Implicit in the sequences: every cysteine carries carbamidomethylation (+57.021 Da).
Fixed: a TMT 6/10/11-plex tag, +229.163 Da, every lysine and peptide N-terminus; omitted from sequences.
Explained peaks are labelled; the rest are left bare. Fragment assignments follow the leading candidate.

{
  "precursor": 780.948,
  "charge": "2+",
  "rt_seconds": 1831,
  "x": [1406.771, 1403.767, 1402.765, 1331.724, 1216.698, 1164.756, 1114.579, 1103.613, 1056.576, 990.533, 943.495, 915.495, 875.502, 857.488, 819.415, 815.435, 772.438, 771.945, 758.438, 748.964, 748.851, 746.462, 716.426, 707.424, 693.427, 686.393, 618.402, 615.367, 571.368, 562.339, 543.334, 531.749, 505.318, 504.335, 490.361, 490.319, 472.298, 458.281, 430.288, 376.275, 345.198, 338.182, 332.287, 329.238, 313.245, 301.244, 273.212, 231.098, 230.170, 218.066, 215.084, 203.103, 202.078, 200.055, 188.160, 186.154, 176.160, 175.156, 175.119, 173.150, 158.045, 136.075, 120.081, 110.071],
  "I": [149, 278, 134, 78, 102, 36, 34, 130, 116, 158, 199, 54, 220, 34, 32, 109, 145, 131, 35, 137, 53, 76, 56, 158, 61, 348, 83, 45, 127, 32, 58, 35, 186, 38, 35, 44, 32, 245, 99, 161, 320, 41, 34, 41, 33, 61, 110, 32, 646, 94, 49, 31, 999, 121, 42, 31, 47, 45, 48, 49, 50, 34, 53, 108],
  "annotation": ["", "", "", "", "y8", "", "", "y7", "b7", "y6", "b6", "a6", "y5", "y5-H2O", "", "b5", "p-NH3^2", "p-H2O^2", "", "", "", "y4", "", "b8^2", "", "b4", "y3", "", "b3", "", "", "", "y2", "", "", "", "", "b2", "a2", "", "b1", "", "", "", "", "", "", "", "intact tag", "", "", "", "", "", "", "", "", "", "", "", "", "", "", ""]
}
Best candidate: DIIDEQIKE
Posterior probability: 99%
Also possible: nothing close
Modified residues: only the fixed ones; Calculated mass: 1559.8812 Da; Bond coverage: 8 of 8; Precursor neutral mass: 1559.881 Da; Order not shown by the fragments: none

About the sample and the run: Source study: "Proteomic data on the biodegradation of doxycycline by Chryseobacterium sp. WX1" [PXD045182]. The sample is from Chryseobacterium sp. P567. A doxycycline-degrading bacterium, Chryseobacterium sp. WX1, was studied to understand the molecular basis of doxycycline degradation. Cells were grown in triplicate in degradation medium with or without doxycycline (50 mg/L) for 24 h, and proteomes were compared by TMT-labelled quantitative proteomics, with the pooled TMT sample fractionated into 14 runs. Sample details: strain: WX1; material: cells; time: 24 h; medium: doxycycline degradation medium. The digest was prepared with trypsin. Acquisition details: instrument Orbitrap Exploris 480, fragmentation HCD.